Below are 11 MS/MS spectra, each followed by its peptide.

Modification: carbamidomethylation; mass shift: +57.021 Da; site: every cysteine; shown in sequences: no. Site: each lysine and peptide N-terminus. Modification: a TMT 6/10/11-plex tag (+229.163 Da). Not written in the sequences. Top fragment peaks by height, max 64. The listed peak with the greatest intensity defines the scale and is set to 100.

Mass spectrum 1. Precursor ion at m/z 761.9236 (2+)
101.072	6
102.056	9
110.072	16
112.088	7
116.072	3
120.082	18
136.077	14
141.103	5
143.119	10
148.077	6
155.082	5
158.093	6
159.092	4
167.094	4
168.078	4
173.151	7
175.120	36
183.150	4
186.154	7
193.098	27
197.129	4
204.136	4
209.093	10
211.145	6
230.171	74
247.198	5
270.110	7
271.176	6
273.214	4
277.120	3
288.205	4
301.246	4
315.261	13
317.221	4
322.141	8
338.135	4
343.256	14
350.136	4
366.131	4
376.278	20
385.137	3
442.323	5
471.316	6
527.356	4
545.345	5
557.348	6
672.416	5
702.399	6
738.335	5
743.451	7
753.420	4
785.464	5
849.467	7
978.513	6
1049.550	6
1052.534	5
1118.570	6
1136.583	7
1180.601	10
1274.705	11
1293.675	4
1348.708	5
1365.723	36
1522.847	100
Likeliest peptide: LQSSGFEASVIR
Estimated confidence: 99%
Modifications: only the fixed ones; From protein: Cell division protein ftsN (H16_A0160, Q0KFA9); Stretches of unproven order: S3-G5
Peak labels: 1522.847 = precursor; 230.171 = tag ion; 175.120 = y(1); 120.082 = Imm-F; 343.256 = b(1); 315.261 = a(1); 1180.601 = y(11); 102.056 = Imm-E; 112.088 = Imm-R-NH3; 1136.583 = b(9); 849.467 = b(6); 702.399 = b(5); 271.176 = y(2)-NH3; 978.513 = b(7); 1049.550 = b(8); 471.316 = b(2); 158.093 = y(1)-NH3; 1118.570 = b(9)-H2O; 101.072 = Imm-Q; 1052.534 = y(10); 545.345 = y(5); 288.205 = y(2); 753.420 = precursor-NH3++

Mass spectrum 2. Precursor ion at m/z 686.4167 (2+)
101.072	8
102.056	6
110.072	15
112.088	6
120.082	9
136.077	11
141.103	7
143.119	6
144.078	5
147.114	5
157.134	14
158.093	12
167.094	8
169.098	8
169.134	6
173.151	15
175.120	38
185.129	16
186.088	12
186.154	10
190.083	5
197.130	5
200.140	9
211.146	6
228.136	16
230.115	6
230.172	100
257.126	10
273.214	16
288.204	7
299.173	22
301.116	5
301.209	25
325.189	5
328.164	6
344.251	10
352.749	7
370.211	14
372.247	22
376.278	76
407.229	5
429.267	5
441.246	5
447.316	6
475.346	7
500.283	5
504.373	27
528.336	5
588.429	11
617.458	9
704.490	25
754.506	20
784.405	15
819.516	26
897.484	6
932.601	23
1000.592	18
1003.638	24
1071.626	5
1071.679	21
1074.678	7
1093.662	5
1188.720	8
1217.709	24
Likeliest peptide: AAPAEDLVK
Estimated confidence: 99%
Modifications: only the fixed ones; From protein: Proline--tRNA ligase (proS, Q0K6Q0); Stretches of unproven order: P3-D6
Peak labels: 230.172 = tag ion; 376.278 = y(1); 301.209 = b(1); 372.247 = b(2); 1000.592 = y(7); 273.214 = a(1); 784.405 = b(6); 588.429 = y(3); 344.251 = a(2); 475.346 = y(2); 897.484 = b(7); 102.056 = Imm-E; 1071.626 = y(8)

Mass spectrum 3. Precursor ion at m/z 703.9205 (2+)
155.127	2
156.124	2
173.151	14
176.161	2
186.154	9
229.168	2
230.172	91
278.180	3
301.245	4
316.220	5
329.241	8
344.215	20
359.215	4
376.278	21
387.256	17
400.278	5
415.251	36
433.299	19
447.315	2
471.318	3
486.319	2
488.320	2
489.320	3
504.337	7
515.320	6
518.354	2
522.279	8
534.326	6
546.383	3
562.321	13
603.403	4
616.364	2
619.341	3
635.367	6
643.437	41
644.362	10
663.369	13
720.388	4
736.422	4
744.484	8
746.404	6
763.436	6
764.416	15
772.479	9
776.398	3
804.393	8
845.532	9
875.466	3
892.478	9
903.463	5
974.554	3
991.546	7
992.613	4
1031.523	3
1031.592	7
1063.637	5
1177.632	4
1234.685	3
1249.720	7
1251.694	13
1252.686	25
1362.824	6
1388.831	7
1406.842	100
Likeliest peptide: NAFTTPIGK
Estimated confidence: 99%
Modifications: only the fixed ones; From protein: ABC-type transporter, periplasmic component: HAAT family (livK1, Q0K8G3); Stretches of unproven order: none
Peak labels: 1406.842 = precursor; 230.172 = tag ion; 643.437 = y(4); 415.251 = b(2); 376.278 = y(1); 344.215 = b(1); 433.299 = y(2); 387.256 = a(2); 764.416 = b(5); 562.321 = b(3); 663.369 = b(4); 845.532 = y(6); 744.484 = y(5); 746.404 = b(5)-H2O; 534.326 = a(3); 316.220 = a(1); 1063.637 = y(8); 736.422 = a(5); 974.554 = b(7); 546.383 = y(3)

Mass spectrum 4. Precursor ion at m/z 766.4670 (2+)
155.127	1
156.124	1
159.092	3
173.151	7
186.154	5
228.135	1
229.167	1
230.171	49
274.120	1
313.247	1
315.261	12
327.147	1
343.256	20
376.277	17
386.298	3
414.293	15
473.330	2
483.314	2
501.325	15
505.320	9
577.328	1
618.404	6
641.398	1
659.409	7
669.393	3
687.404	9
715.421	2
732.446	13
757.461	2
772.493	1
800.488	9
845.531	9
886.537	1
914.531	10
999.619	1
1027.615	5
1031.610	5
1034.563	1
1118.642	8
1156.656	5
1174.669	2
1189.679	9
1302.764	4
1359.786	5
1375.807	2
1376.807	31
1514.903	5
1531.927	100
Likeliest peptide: LASWLNLEK
Estimated confidence: 99%
Modifications: only the fixed ones; From protein: 30S ribosomal protein S1 (rpsA, Q0KDH6); Stretches of unproven order: none
Peak labels: 1531.927 = precursor; 230.171 = tag ion; 343.256 = b(1); 376.277 = y(1); 414.293 = b(2); 501.325 = b(3); 732.446 = y(4); 315.261 = a(1); 914.531 = b(6); 800.488 = b(5); 845.531 = y(5); 505.320 = y(2); 687.404 = b(4); 1189.679 = y(8); 1118.642 = y(7); 659.409 = a(4); 618.404 = y(3); 1156.656 = b(8); 1031.610 = y(6); 1027.615 = b(7); 386.298 = a(2); 669.393 = b(4)-H2O; 159.092 = Imm-W; 473.330 = a(3); 483.314 = b(3)-H2O; 757.461 = precursor-H2O++; 715.421 = y(4)-NH3; 772.493 = a(5); 228.135 = internal-LN; 999.619 = a(7); 274.120 = internal-SW; 886.537 = a(6)

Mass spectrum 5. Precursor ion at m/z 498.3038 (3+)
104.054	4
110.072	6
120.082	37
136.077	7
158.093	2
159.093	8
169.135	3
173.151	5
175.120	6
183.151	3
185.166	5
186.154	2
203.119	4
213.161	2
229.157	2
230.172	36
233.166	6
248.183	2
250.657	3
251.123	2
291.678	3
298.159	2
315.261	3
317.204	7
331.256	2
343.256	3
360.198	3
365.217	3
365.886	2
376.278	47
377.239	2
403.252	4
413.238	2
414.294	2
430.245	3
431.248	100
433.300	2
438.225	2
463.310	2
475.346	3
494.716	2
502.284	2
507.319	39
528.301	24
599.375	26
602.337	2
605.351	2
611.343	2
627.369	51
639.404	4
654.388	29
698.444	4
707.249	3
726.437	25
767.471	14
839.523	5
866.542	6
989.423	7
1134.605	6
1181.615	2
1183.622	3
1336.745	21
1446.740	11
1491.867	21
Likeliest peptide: SNPVVLFMK
Estimated confidence: 99%
Modifications: only the fixed ones; Stretches of unproven order: none
Peak labels: 431.248 = b(2); 627.369 = b(4); 376.278 = y(1); 507.319 = y(2); 120.082 = Imm-F; 230.172 = tag ion; 654.388 = y(3); 599.375 = a(4); 726.437 = b(5); 528.301 = b(3); 767.471 = y(4); 317.204 = b(1); 866.542 = y(5); 839.523 = b(6); 185.166 = internal-VL-CO; 698.444 = a(5); 403.252 = a(2); 104.054 = Imm-M; 213.161 = internal-VL; 413.238 = b(2)-H2O

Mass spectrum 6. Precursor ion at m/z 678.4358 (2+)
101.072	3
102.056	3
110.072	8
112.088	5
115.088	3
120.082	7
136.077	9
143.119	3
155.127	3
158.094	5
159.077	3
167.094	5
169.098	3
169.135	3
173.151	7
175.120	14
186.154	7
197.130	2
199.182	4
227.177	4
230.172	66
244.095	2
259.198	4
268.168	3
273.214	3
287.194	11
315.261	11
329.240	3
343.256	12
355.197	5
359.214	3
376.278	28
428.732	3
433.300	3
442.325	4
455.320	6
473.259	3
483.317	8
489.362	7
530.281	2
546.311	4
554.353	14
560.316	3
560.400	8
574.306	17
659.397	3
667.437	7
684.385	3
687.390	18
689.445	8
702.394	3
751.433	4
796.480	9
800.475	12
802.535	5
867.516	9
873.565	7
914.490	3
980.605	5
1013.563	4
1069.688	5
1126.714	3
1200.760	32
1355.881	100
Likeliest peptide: GPVAIEAIK
Estimated confidence: 99%
Modifications: only the fixed ones; From protein: Fumarate hydratase class I (fumA, Q0K8Q6); Stretches of unproven order: P2-V3
Peak labels: 1355.881 = precursor; 230.172 = tag ion; 376.278 = y(1); 554.353 = b(4); 287.194 = b(1); 867.516 = b(7); 796.480 = b(6); 560.400 = y(3); 483.317 = b(3); 689.445 = y(4); 489.362 = y(2); 667.437 = b(5); 873.565 = y(6); 455.320 = a(3); 802.535 = y(5); 980.605 = b(8); 1069.688 = y(8); 259.198 = a(1); 102.056 = Imm-E; 268.168 = internal-PVA

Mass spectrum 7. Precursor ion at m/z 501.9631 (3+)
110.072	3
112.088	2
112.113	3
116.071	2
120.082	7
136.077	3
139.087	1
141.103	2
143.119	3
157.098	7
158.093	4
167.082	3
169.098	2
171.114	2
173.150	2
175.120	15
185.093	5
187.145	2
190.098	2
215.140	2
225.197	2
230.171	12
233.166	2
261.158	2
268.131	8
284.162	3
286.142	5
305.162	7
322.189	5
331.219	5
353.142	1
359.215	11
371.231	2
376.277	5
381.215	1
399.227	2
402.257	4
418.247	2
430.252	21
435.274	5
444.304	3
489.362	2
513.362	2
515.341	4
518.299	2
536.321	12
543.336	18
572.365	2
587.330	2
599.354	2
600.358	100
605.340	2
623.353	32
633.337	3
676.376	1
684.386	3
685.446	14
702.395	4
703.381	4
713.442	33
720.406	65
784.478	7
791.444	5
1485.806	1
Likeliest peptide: EALGLAPSTLFR
Estimated confidence: 99%
Modifications: only the fixed ones; From protein: Aconitate hydratase B (acnB, Q0K3Q9); Stretches of unproven order: none
Peak labels: 600.358 = b(4); 720.406 = y(6); 713.442 = b(5); 623.353 = y(5); 430.252 = b(2); 543.336 = b(3); 175.120 = y(1); 685.446 = a(5); 230.171 = tag ion; 536.321 = y(4); 359.215 = b(1); 268.131 = internal-PST-H2O; 305.162 = y(2)-NH3; 784.478 = b(6); 120.082 = Imm-F; 157.098 = internal-PS-CO; 331.219 = a(1); 322.189 = y(2); 286.142 = internal-PST; 791.444 = y(7); 435.274 = y(3); 185.093 = internal-PS; 402.257 = a(2); 702.395 = y(6)-H2O; 158.093 = y(1)-NH3; 515.341 = a(3); 703.381 = y(6)-NH3; 167.082 = internal-PS-H2O; 143.119 = internal-LG-CO; 141.103 = internal-AP-CO; 605.340 = y(5)-H2O; 418.247 = y(3)-NH3; 399.227 = internal-PSTL; 261.158 = internal-LF; 572.365 = a(4); 112.088 = Imm-R-NH3; 233.166 = internal-LF-CO; 187.145 = internal-TL-CO; 169.098 = internal-AP; 171.114 = internal-LG; 215.140 = internal-TL

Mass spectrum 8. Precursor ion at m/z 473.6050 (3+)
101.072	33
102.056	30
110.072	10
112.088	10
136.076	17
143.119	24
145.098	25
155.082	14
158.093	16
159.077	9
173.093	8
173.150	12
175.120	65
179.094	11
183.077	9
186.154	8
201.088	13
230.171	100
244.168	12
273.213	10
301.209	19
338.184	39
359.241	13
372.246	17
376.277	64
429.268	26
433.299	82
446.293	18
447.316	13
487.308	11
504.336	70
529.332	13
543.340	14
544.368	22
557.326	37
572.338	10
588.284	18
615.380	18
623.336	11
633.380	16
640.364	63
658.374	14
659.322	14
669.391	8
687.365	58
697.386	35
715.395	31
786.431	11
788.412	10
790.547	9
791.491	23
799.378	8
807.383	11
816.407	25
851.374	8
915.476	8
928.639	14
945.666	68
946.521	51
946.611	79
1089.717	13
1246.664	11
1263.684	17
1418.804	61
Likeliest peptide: AAGQTGAEAGK
Estimated confidence: 99%
Modifications: only the fixed ones; From protein: Phosphoribosyl-ATP pyrophosphatase (hisE, Q0K695); Stretches of unproven order: none
Peak labels: 230.171 = tag ion; 433.299 = y(2); 504.336 = y(3); 376.277 = y(1); 640.364 = b(5)-H2O; 1418.804 = precursor; 557.326 = b(4); 697.386 = b(6)-H2O; 101.072 = Imm-Q; 715.395 = b(6); 102.056 = Imm-E; 429.268 = b(3); 301.209 = b(1); 372.246 = b(2); 633.380 = y(4); 658.374 = b(5); 529.332 = a(4); 786.431 = b(7); 487.308 = y(3)-NH3; 273.213 = a(1); 915.476 = b(8)

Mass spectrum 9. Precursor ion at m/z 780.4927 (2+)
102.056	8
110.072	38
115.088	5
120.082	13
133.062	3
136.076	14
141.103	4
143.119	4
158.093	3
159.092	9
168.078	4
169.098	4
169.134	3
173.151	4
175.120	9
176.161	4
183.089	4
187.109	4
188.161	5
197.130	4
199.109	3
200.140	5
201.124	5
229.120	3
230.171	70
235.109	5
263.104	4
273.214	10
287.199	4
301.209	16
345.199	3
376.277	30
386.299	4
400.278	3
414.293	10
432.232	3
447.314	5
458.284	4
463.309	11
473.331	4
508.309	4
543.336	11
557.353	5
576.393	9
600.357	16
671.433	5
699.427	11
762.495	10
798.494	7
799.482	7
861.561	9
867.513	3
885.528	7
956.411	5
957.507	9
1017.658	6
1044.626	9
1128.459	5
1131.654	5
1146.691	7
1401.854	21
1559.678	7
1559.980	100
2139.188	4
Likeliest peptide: AIEGVVSVLSK
Estimated confidence: 99%
Modifications: only the fixed ones; From protein: Peptide chain release factor 2 (prfB, A0AAE5ZBJ8); Stretches of unproven order: none
Peak labels: 1559.980 = precursor; 230.171 = tag ion; 376.277 = y(1); 301.209 = b(1); 600.357 = b(4); 543.336 = b(3); 699.427 = b(5); 463.309 = y(2); 414.293 = b(2); 762.495 = y(5); 273.214 = a(1); 861.561 = y(6); 576.393 = y(3); 102.056 = Imm-E; 885.528 = b(7); 798.494 = b(6); 1146.691 = y(9); 1017.658 = y(8); 671.433 = a(5); 386.299 = a(2); 867.513 = b(7)-H2O

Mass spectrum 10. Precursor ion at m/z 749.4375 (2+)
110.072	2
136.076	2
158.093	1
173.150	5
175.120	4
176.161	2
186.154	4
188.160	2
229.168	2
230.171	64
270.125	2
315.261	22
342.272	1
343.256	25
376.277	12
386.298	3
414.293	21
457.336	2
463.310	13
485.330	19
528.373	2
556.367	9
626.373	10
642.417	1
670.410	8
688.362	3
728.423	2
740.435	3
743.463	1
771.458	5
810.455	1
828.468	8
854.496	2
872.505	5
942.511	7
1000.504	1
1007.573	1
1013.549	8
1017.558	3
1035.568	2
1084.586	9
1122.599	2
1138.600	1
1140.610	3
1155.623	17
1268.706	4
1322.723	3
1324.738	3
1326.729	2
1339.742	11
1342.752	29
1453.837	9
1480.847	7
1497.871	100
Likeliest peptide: IAAANTTYSK
Estimated confidence: 99%
Modifications: only the fixed ones; Stretches of unproven order: none
Peak labels: 1497.871 = precursor; 230.171 = tag ion; 343.256 = b(1); 315.261 = a(1); 414.293 = b(2); 485.330 = b(3); 1155.623 = y(9); 463.310 = y(2); 376.277 = y(1); 626.373 = y(3); 1084.586 = y(8); 556.367 = b(4); 1013.549 = y(7); 670.410 = b(5); 828.468 = y(5); 942.511 = y(6); 872.505 = b(7); 771.458 = b(6); 386.298 = a(2); 740.435 = precursor-H2O++; 1017.558 = b(8)-H2O; 854.496 = b(7)-H2O; 1035.568 = b(8); 136.076 = Imm-Y; 457.336 = a(3); 1122.599 = b(9); 528.373 = a(4); 1007.573 = a(8); 743.463 = a(6); 642.417 = a(5); 1138.600 = y(9)-NH3; 810.455 = y(5)-H2O

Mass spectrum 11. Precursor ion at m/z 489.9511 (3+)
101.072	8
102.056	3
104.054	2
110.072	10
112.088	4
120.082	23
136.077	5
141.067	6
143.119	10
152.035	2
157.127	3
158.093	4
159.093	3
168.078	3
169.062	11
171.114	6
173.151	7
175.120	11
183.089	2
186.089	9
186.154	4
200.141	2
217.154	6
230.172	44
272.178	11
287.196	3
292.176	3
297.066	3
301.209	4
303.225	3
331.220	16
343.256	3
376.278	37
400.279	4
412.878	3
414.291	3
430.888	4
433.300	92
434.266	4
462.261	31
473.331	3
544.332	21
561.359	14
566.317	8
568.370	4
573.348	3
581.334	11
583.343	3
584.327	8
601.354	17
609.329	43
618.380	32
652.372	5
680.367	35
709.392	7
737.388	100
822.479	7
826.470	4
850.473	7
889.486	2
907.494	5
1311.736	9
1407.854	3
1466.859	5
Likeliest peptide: TMFAGLGQGK
Estimated confidence: 99%
Modifications: only the fixed ones; From protein: ATP-dependent protease ATPase subunit HslU (hslU, Q0KF69); Stretches of unproven order: none
Peak labels: 737.388 = b(5); 433.300 = y(2); 230.172 = tag ion; 609.329 = b(3); 376.278 = y(1); 680.367 = b(4); 618.380 = y(4); 462.261 = b(2); 120.082 = Imm-F; 544.332 = y(3)-NH3; 601.354 = y(4)-NH3; 331.220 = b(1); 561.359 = y(3); 581.334 = a(3); 143.119 = internal-GL-CO; 186.089 = internal-GQ; 101.072 = Imm-Q; 709.392 = a(5); 822.479 = a(6); 850.473 = b(6); 217.154 = y(2)++; 171.114 = internal-GL; 652.372 = a(4); 907.494 = b(7); 434.266 = a(2); 158.093 = internal-GQ-CO; 303.225 = a(1); 104.054 = Imm-M; 889.486 = b(7)-H2O

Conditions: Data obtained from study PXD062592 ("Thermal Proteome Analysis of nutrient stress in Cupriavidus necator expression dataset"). The specimen is from Cupriavidus necator H16. The peptides come from proteins digested with trypsin. Acquisition instrument: Q Exactive. These are deconvoluted peaks, so an ion of higher charge, the precursor included, can appear at its 1+ m/z.